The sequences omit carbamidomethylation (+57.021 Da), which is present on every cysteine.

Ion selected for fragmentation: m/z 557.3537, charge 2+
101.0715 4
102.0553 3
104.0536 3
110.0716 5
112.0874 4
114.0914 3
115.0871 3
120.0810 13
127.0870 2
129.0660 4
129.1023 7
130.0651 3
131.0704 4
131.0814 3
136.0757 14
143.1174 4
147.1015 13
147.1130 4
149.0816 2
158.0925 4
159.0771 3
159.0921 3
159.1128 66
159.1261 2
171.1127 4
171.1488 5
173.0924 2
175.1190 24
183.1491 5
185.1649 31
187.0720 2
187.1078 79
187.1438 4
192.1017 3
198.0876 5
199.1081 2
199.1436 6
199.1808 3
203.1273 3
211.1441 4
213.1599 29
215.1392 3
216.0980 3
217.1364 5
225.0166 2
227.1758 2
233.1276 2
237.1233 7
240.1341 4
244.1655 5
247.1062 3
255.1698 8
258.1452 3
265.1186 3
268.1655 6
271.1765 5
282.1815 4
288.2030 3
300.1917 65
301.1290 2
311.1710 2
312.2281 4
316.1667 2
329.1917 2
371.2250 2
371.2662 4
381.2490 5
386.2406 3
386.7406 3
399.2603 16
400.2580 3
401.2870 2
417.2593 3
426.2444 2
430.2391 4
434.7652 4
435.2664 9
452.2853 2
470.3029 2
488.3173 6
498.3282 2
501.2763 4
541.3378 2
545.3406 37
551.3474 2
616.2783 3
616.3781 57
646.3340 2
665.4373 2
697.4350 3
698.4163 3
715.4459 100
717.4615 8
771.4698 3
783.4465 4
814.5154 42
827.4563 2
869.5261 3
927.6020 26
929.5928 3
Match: SVLVVAGSLLR
Certainty: 0.99
PTMs: none
Chemical formula: C50H92N14O14
Error: +1.0 ppm
Explained intensity: 73%
Backbone bonds with an ion: 9 of 10
Measured neutral mass: 1112.693 Da
Labelled peaks:
m/z 101.0715: int(AG-CO)
m/z 112.0874: imm(R-NH3)
m/z 129.0660: int(AG)
m/z 143.1174: int(VA-CO)
m/z 158.0925: y1-NH3
m/z 159.1128: a2
m/z 171.1127: int(VA)
m/z 171.1488: int(VV-CO)
m/z 175.1190: y1
m/z 185.1649: int(VL-CO)
m/z 187.1078: b2
m/z 198.0876: int(AGS-H2O)
m/z 199.1436: int(VV)
m/z 199.1808: int(LL-CO)
m/z 213.1599: int(VL)
m/z 216.0980: int(AGS)
m/z 227.1758: int(LL)
m/z 240.1341: int(GSL-H2O)
m/z 258.1452: int(GSL)
m/z 271.1765: y2-NH3
m/z 282.1815: b3-H2O
m/z 288.2030: y2
m/z 300.1917: b3
m/z 312.2281: int(VLV)
m/z 371.2662: a4
m/z 381.2490: b4-H2O
m/z 399.2603: b4
m/z 401.2870: y3
m/z 488.3173: y4
m/z 498.3282: b5
m/z 545.3406: y5
m/z 616.3781: y6
m/z 697.4350: y7-H2O
m/z 698.4163: y7-NH3
m/z 715.4459: y7
m/z 814.5154: y8
m/z 927.6020: y9

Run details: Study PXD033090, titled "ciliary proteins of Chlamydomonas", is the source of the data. The sample analysed here came from Chlamydomonas reinhardtii. Sample conditions: strain: 21gr (CC-1690, mt+); genotype: wild type; material: cilia. Protease for the digest: trypsin. Recorded with HCD fragmentation (instrument: Q Exactive HF).